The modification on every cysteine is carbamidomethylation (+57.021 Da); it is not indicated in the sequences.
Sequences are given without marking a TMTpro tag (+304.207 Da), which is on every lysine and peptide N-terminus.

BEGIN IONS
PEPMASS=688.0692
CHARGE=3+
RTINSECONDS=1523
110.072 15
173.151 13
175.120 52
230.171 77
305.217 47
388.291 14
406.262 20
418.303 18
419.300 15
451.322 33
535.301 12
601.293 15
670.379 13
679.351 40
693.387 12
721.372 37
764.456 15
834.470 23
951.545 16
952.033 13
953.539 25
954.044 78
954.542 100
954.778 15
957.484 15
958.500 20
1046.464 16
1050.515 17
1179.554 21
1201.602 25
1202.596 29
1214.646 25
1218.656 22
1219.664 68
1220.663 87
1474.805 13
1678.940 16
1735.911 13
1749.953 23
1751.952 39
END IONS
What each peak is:
  451.322 y(1)
  764.456 y(8)²⁺
  406.262 b(1)
  535.301 b(2)
  721.372 b(4)
  1050.515 b(7)
  1179.554 b(8)
Possible peptides:
1. TEGELSEEKK: 90%
Calculated mass: 2061.1775 Da
Error: +4.0 ppm
Matched intensity: 13%
Protein: [F-actin]-monooxygenase MICAL3 (Mical3, Q8CJ19)
Species: Mus musculus
Order not fixed by the main ion series: G3-E4, L5-E7

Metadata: Sampled organism(s): Mus musculus. Conditions of this sample: material: medial prefrontal cortex. The proteins underwent trypsin digestion. Data were collected on Orbitrap Fusion Lumos.